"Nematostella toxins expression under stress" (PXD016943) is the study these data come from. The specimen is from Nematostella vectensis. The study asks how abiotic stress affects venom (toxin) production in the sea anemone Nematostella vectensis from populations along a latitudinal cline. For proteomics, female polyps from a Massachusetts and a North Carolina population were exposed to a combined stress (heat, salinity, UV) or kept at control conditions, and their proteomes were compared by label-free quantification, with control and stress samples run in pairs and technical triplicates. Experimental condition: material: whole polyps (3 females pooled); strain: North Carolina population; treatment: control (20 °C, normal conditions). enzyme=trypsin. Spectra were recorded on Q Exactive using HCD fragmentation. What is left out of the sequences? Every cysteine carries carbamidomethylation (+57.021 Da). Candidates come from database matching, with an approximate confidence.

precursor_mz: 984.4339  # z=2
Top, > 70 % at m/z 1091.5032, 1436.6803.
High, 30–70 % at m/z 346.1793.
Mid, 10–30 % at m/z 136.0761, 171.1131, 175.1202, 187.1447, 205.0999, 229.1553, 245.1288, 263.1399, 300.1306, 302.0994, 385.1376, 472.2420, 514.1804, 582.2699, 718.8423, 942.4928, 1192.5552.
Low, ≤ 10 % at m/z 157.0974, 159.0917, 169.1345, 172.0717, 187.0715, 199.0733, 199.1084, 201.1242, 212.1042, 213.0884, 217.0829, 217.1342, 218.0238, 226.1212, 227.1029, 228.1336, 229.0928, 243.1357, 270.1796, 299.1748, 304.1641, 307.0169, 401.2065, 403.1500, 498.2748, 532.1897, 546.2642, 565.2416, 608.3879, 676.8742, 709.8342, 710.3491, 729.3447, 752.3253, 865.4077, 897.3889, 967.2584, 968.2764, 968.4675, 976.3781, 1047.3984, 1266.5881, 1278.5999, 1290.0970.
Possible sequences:
1. ADDTEPFTPELTESMER (0.99)
Monoisotopic mass: 1966.8466 Da | Mass error: +3.4 ppm | Explained intensity: 55% | Backbone bonds with an ion: 10 of 16 | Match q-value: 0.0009 | Protein: Guanine nucleotide-binding protein G(O) subunit alpha (NEMVEDRAFT_v1g237532, A7SUS4) | Residues: 114-130 | Measured neutral mass: 1966.853 Da | Order not shown by the fragments: A1-D2, P6-F7, P9-E10, T12-M15
Fragment annotation: 175.1202 (y(1)) | 304.1641 (y(2)) | 752.3253 (y(6)) | 865.4077 (y(7)) | 1091.5032 (y(9)) | 546.2642 (y(9)++) | 1192.5552 (y(10)) | 1436.6803 (y(12)) | 718.8423 (y(12)++) | 187.0715 (b(2)) | 302.0994 (b(3)) | 403.1500 (b(4)) | 532.1897 (b(5)) | 709.8342 (y(12)-H2O++) | 385.1376 (b(4)-H2O) | 514.1804 (b(5)-H2O) | 171.1131 (internal-TP-CO) | 199.0733 (internal-DT-H2O) | 199.1084 (internal-TP) | 217.0829 (internal-DT) | 217.1342 (internal-PF-CO) | 227.1029 (internal-EP) | 243.1357 (internal-EL) | 245.1288 (internal-PF) | 346.1793 (internal-PFT)